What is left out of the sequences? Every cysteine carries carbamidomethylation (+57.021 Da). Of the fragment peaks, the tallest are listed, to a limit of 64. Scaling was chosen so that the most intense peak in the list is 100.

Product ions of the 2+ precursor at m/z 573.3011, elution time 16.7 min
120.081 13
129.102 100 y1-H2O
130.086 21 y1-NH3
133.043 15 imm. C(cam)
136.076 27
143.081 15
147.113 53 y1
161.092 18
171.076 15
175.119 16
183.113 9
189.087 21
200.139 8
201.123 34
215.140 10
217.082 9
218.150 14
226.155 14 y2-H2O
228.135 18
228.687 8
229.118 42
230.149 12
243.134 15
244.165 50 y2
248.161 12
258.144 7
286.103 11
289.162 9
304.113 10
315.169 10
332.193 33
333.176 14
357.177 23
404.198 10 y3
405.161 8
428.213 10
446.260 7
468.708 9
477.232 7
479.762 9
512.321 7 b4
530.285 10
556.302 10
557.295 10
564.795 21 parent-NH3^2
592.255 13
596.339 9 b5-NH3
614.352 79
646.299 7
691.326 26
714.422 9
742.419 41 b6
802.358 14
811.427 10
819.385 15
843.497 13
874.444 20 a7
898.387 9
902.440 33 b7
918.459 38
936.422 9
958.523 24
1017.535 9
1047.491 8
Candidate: RLLETECPK (prob. 0.95)
Intensity explained: 33%
Backbone bonds with an ion: 4 of 8
Protein: Protein S100 (S100A8, C3S7K5)
Protein positions: 36-44
Species: Sus scrofa
Neutral mass: 1144.588 Da
Stretches of unproven order: R1-E4, T5-E6

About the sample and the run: The protease used was trypsin. The peptide ions were fragmented by HCD; the mass spectrometer was Q Exactive HF.